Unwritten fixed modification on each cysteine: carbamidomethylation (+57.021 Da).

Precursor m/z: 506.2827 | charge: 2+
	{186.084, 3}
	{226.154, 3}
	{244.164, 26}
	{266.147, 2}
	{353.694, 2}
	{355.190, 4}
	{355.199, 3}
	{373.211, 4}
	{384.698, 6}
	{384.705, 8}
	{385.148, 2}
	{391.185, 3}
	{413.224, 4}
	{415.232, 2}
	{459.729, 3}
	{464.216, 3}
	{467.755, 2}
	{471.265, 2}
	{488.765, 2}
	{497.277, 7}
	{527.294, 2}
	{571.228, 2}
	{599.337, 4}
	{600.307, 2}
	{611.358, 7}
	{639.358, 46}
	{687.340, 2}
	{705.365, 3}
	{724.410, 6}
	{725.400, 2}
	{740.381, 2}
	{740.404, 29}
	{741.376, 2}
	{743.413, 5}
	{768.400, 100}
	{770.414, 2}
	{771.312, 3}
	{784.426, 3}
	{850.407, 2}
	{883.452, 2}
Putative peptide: ARGQP(ox)LEPK - 55%
Precursor neutral mass: 1010.551 Da
Marked peaks:
  244.164 y2 +PK
  373.211 y3 +E
  599.337 y5 +P(ox)L
  784.426 y7 +GQ
  413.224 b4
  639.358 b6 +P(ox)L
  768.400 b7 +E
  384.705 b7 2+
  226.154 y2-H2O
  355.199 y3-H2O
  740.404 a7
  497.277 precursor-H2O 2+

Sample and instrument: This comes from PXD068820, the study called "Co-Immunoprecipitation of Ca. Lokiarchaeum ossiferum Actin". This sample is of Candidatus Lokiarchaeum ossiferum origin. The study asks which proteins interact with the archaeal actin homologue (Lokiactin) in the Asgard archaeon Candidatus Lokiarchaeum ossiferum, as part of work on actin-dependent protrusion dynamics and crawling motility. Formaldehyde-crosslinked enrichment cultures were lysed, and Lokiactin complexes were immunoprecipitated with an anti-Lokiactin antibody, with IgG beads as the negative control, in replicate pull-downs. Conditions of this sample: material: formaldehyde-crosslinked cell lysate; treatment: anti-Lokiactin antibody pull-down; extract: immunoprecipitation, on-bead digest. The protease here was trypsin. Measured on timsTOF HT.